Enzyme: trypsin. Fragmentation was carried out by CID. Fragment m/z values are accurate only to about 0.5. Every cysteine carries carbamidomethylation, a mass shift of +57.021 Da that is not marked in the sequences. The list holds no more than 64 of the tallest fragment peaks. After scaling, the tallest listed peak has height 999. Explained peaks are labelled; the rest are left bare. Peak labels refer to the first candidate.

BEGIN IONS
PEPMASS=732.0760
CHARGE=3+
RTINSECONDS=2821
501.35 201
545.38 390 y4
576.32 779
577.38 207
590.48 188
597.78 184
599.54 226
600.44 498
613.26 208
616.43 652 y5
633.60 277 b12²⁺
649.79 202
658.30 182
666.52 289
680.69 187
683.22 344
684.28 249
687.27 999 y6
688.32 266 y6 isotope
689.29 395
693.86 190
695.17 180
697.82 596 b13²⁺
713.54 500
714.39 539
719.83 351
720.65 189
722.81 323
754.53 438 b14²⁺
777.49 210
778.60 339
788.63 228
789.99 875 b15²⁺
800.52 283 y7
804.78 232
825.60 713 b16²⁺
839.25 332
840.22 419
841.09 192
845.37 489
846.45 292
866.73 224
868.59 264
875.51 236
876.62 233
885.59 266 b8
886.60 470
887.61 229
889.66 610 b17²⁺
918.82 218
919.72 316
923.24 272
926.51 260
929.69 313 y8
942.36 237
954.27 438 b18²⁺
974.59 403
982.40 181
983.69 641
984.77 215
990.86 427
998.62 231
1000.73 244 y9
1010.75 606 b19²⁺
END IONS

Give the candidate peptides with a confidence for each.
* SEKKPDSLPVLAELAAQEIR, almost certain

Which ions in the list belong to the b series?
b8, b12, b13, b14, b15, b16, b17, b18 and b19.

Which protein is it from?
Repressor Rok (rok, O34857), residues 55 to 74.